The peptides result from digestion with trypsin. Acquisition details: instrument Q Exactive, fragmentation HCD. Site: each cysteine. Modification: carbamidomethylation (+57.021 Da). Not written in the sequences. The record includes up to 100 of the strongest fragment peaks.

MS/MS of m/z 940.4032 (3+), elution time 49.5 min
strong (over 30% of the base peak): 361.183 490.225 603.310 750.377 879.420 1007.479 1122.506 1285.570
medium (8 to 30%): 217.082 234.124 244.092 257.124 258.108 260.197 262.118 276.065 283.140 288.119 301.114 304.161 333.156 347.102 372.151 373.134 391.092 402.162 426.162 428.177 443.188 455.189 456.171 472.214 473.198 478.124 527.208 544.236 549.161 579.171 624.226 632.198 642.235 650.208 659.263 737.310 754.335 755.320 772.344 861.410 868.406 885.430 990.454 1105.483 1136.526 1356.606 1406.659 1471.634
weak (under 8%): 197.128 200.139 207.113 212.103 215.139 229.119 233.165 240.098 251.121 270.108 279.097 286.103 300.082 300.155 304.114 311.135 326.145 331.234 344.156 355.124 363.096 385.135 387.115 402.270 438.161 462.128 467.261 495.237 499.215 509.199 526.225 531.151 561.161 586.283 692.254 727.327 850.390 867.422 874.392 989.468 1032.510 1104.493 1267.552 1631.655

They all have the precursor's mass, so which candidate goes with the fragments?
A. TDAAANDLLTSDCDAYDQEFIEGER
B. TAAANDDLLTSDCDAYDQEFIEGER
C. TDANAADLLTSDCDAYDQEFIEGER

C
Counting the matched b and y ions gives 18 for A, 16 for B and 20 for C.

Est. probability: 99%
Fragment ions: 304.161 [y2 +ER] | 361.183 [y3 +G] | 490.225 [y4 +E] | 603.310 [y5 +I] | 750.377 [y6 +F] | 879.420 [y7 +E] | 1007.479 [y8 +Q] | 1122.506 [y9 +D] | 1285.570 [y10 +Y] | 1356.606 [y11 +A] | 1471.634 [y12 +D] | 1631.655 [y13 +C] | 217.082 [b2 +TD] | 288.119 [b3 +A] | 402.162 [b4 +N] | 473.198 [b5 +A] | 544.236 [b6 +A] | 659.263 [b7 +D] | 772.344 [b8 +L] | 885.430 [b9 +L] | 344.156 [y3-NH3] | 472.214 [y4-H2O] | 586.283 [y5-NH3] | 861.410 [y7-H2O] | 989.468 [y8-H2O] | 990.454 [y8-NH3] | 495.237 [y8-H2O^2+] | 1104.493 [y9-H2O] | 1105.483 [y9-NH3] | 1267.552 [y10-H2O] | 270.108 [b3-H2O] | 385.135 [b4-NH3] | 455.189 [b5-H2O] | 456.171 [b5-NH3] | 526.225 [b6-H2O] | 527.208 [b6-NH3] | 642.235 [b7-NH3] | 754.335 [b8-H2O] | 755.320 [b8-NH3] | 867.422 [b9-H2O] | 868.406 [b9-NH3] | 197.128 [internal LT-H2O] | 215.139 [internal LT] | 229.119 [internal DL] | 240.098 [internal QE-H2O] | 244.092 [internal DQ] | 257.124 [internal ANA] | 258.108 [internal QE] | 276.065 [internal DC] | 279.097 [internal YD] | 286.103 [internal TSD-H2O] | 300.155 [internal ADL] | 301.114 [internal DAN] | 304.114 [internal TSD] | 347.102 [internal CDA] | 355.124 [internal DQE-H2O] | 363.096 [internal SDC] | 372.151 [internal DANA] | 373.134 [internal DQE] | 391.092 [internal DCD] | 462.128 [internal DCDA] | 478.124 [internal SDCD]